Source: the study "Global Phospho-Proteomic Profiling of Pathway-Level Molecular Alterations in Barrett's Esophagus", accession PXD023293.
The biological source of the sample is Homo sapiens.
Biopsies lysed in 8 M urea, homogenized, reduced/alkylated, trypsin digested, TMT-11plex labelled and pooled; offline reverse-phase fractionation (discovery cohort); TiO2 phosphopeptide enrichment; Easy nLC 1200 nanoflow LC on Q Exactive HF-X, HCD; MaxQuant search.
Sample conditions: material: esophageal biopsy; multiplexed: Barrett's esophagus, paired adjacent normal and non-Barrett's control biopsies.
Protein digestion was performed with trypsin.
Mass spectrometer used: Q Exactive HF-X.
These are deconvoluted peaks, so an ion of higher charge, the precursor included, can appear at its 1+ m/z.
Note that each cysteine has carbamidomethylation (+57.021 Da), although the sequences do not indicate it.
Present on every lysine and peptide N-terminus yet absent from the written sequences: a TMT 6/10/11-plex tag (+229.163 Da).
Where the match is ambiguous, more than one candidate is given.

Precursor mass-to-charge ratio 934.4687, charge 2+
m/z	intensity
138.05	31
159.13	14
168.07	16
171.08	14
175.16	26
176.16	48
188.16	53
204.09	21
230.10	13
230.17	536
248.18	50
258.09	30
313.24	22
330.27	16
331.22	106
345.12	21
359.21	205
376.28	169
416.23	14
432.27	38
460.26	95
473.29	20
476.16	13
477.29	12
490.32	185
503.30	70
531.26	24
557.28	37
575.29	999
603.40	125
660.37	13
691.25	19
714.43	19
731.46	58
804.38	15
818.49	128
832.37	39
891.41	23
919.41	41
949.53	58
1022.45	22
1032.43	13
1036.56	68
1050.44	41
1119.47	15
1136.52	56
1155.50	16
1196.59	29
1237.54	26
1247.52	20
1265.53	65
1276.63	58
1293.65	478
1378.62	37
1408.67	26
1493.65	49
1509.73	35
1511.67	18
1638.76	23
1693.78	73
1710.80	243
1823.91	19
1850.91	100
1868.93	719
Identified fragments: 575.29 = b3 | 230.17 = tag ion | 1293.65 = y9 | 359.21 = b1 | 490.32 = y2 | 376.28 = y1 | 818.49 = y5 | 603.40 = y3 | 331.22 = a1 | 460.26 = b2 | 1036.56 = y7 | 1265.53 = b9 | 1276.63 = y9-NH3 | 949.53 = y6 | 731.46 = y4 | 919.41 = b6 | 1050.44 = b7 | 832.37 = b5 | 432.27 = a2 | 1378.62 = b10 | 557.28 = b3-H2O | 1509.73 = y11 | 258.09 = PC internal | 1196.59 = y8 | 1237.54 = a9 | 1408.67 = y10 | 891.41 = a6 | 1022.45 = a7 | 345.12 = PCS internal | 473.29 = y2-NH3 | 1247.52 = b9-H2O | 714.43 = y4-NH3 | 691.25 = PCSMSQ internal | 804.38 = a5 | 1119.47 = b8-H2O | 476.16 = PCSM internal | 1032.43 = b7-H2O | 230.10 = PC-CO internal
Sequence: ETDPCSMSQLNK
Chance of being right: 99%
Formula: C71[13C]8H132N18[15N]2O27S2
Monoisotopic mass: 1866.9221 Da
Precursor mass error: +0.4 ppm
Explained intensity: 69%
Bonds covered: 11 of 11
Organism: Homo sapiens
Precursor neutral mass: 1866.923 Da